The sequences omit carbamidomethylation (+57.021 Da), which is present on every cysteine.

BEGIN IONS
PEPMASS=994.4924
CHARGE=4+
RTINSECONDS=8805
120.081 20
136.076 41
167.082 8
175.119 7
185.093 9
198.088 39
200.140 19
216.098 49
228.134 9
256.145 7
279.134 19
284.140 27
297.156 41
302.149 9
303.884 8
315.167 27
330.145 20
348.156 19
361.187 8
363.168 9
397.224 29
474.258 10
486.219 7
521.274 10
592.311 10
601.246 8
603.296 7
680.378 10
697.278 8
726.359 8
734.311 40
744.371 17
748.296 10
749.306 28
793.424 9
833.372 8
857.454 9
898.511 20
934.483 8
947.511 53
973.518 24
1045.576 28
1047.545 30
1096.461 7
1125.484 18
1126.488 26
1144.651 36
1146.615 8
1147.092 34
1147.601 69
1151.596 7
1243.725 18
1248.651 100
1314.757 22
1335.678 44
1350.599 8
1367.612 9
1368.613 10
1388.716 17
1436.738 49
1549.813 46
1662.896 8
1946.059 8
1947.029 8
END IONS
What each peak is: 175.119 (y1); 947.511 (y7); 474.258 (y7 2+); 1151.596 (y9); 1248.651 (y10); 1335.678 (y11); 1436.738 (y12); 1549.813 (y13); 1662.896 (y14); 973.518 (y16 2+); 1147.092 (y19 2+); 216.098 (b2); 315.167 (b3); 198.088 (b2-H2O); 297.156 (b3-H2O); 167.082 (PS-H2O internal); 185.093 (PS internal); 256.145 (PW-CO internal); 284.140 (PW internal); 302.149 (PGF internal); 330.145 (PSY-H2O internal); 348.156 (PSY internal); 397.224 (PWI internal); 744.371 (PSYPWI internal); 120.081 (Imm-F); 136.076 (Imm-Y); 1147.601 (y19 2+ iso1)
Interpretation: NTVPSYPGNTYTDTGLPSYPWILTSPGFPYVYHIR picked at isotope +1
Assignment confidence: uncertain
Close rivals: NTVPSYPGN(deam)TYTDTGLPSYPWILTSPGFPYVYHIR (outside chance)

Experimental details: Source organism: Homo sapiens. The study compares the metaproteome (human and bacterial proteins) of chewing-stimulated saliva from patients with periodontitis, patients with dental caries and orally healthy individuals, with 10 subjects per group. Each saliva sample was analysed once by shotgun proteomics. The sample: material: stimulated saliva; extract: LysC and trypsin digest; method: nano-LC C18 reversed phase, Q Exactive HF, top12 DDA HCD. Note that fragmentation was by HCD.